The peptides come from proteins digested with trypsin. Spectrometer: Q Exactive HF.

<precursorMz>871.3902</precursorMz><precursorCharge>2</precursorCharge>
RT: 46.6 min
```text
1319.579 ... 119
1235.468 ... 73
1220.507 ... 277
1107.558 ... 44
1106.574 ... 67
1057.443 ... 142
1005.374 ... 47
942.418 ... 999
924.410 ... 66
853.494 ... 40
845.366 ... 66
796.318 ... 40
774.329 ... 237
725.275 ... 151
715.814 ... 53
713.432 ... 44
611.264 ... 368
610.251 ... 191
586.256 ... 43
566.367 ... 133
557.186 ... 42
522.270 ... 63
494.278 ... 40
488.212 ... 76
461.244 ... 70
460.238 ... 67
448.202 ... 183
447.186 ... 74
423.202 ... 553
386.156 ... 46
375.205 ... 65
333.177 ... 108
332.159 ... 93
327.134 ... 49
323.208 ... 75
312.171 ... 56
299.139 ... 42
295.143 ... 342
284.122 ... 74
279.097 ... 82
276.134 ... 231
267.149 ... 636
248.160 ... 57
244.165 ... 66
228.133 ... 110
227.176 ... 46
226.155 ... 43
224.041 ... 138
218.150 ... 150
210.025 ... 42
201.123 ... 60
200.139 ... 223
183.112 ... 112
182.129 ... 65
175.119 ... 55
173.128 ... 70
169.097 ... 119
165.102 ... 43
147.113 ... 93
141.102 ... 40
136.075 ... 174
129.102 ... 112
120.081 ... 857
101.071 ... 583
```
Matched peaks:
147.113  y1+
218.150  y2+
333.177  y3+
448.202  y4+
611.264  y5+
774.329  y6+
845.366  y7+
942.418  y8+
1057.443  y9+
1220.507  y10+
1319.579  y11+
295.143  b2+
423.202  b3+
522.270  b4+
129.102  y1-H2O+
200.139  y2-H2O+
201.123  y2-NH3+
924.410  y8-H2O+
715.814  y12-NH3++
267.149  a2+
494.278  a4+
141.102  int(PA-CO)
169.097  int(PA)
228.133  int(QV)
276.134  int(FQ)
279.097  int(YD)
284.122  int(DPA)
299.139  int(YY-CO)
327.134  int(YY)
332.159  int(PAY)
375.205  int(FQV)
447.186  int(YDPA)
557.186  int(YYDD)
610.251  int(PAYYD)
725.275  int(PAYYDD)
101.071  immonium Q
120.081  immonium F
136.075  immonium Y
Suggested sequence: FFQVYDPAYYDDAK (very high)
Calculated mass: 1740.7672 Da
Bonds covered: 12 of 13